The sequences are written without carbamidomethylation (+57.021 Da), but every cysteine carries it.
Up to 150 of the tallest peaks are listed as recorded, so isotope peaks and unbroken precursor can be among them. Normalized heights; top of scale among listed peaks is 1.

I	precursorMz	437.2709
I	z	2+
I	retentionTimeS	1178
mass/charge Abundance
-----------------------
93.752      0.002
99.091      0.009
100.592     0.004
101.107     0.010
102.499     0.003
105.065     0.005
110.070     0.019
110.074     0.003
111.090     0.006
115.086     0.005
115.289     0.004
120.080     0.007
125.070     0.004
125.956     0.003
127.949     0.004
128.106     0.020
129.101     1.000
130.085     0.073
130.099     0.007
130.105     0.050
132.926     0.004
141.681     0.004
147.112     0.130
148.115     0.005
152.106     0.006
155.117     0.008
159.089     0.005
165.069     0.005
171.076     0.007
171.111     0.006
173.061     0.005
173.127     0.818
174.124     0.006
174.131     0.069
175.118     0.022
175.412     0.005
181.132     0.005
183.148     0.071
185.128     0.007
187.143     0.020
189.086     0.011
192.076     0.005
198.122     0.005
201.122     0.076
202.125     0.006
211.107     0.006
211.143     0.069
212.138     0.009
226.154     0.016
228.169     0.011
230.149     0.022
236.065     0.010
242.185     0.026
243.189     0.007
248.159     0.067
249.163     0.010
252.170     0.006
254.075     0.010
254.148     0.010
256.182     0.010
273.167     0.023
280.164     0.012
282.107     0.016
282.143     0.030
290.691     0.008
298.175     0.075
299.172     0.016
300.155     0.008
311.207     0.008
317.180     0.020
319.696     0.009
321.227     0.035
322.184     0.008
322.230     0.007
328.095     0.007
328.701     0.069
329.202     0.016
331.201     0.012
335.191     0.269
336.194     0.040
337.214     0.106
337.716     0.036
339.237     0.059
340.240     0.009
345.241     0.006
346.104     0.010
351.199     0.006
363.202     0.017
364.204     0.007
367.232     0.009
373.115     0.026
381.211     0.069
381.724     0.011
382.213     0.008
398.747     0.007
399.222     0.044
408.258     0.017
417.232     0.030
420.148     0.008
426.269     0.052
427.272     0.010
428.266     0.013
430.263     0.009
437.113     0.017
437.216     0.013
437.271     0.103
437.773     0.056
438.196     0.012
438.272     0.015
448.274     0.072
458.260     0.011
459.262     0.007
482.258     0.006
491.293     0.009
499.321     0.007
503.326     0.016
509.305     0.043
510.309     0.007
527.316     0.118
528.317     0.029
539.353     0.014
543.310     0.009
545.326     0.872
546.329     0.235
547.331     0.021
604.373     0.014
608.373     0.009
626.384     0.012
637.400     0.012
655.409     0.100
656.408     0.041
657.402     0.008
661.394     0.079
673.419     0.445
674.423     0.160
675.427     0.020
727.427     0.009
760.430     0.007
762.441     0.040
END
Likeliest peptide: SIKPISTK
Match confidence: near certain
Formula: C39H72N10O12; Theoretical neutral mass: 872.5331 Da; Precursor error: -6.7 ppm; Share of listed intensity explained: 85%; Cleavages seen: 6 of 7; Protein's organism: Flavobacterium johnsoniae; Precursor neutral mass: 872.527 Da
Ion assignments:
129.101 y1-H2O
545.326 y5
173.127 a2
673.419 y6
335.191 y3
546.329 y5 13C
674.423 y6 13C
147.112 y1
527.316 y5-H2O
337.214 y6++
437.271 p++
655.409 y6-H2O
201.122 b2
298.175 int(PIS)
130.085 y1-NH3
448.274 y4
183.148 int(PI-CO)
211.143 int(PI)
174.131 a2 13C
328.701 y6-NH3++
248.159 y2
339.237 int(IKP)
437.773 p++ 13C
426.269 b4
130.105 y1-H2O 13C
399.222 int(PIST)
656.408 y6-H2O 13C
336.194 y3 13C
337.716 y6++ 13C
528.317 y5-H2O 13C
242.185 int(IK)
273.167 y5++
230.149 y2-H2O
547.331 y5 13C2
317.180 y3-H2O
675.427 y6 13C2
408.258 b4-H2O
226.154 int(KP)
329.202 y6-NH3++ 13C
438.272 p++ 13C2
539.353 b5
428.266 p-H2O++
280.164 int(PIS-H2O)
626.384 b6
189.086 int(ST)
249.163 y2 13C
101.107 imm K
427.272 b4 13C
727.427 b7
430.263 y4-H2O
340.240 int(IKP) 13C
608.373 b6-H2O
311.207 b3-H2O
243.189 int(IK) 13C
171.076 int(ST-H2O)
202.125 b2 13C
148.115 y1 13C

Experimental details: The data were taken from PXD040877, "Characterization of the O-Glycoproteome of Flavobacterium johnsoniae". Source organism: Flavobacterium johnsoniae UW101. Sample conditions: strain: UW101; material: soluble fraction; extract: SDS-PAGE gel bands, trypsin digest. Protein digestion was performed with trypsin. The instrument used was Orbitrap Fusion Lumos.